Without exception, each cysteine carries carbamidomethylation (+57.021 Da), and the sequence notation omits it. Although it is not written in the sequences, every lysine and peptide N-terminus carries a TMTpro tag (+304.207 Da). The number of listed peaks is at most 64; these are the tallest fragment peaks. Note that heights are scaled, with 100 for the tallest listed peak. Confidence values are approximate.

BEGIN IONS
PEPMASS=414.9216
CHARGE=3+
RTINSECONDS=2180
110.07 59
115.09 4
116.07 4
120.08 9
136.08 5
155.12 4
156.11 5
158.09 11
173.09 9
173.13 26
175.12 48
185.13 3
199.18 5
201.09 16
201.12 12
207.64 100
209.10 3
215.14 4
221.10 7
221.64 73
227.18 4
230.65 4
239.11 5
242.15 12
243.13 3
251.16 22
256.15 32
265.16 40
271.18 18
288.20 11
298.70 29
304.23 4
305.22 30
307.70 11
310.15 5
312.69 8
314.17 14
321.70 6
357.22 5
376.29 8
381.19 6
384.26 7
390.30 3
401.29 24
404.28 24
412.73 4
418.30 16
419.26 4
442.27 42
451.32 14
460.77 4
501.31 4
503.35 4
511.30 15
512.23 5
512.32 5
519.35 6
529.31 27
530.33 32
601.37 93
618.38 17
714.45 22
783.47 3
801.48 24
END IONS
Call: HSLAEILR
Conf.: 99%
Chemical formula: C49[13C]7H96N14[15N]2O15 | Monoisotopic mass: 1241.7417 Da | Precursor mass error: +1.1 ppm | Matched intensity: 68% | Bond coverage: 7 of 7 | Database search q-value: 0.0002 | From protein: ATP-dependent DNA helicase DDX31 (DDX31, Q9H8H2) | Location: 781-788 | Order not fixed by the main ion series: none
Peak annotations: imm(H) (110.07), y1-NH3 (158.09), internal AE-CO (173.09), internal SL-CO (173.13), y1 (175.12), internal LA (185.13), internal IL-CO (199.18), internal AE (201.09), internal SL (201.12), internal EI-CO (215.14), b1 2+ (221.64), internal IL (227.18), internal EI (243.13), b2-H2O 2+ (256.15), b2 2+ (265.16), y2-NH3 (271.18), y2 (288.20), tag ion (305.22), b3-H2O 2+ (312.69), internal LAE (314.17), b3 2+ (321.70), b4 2+ (357.22), y3-NH3 (384.26), y3 (401.29), b5-H2O 2+ (412.73), b1 (442.27), a2 (501.31), b2-H2O (511.30), y4-H2O (512.32), b2 (529.31), y4 (530.33), y5 (601.37), y6 (714.45), y7-H2O (783.47), y7 (801.48)

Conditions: The sample derives from Homo sapiens. Recorded for this sample: material: cells. Enzyme used for proteolysis: trypsin. Peptides were fragmented with HCD.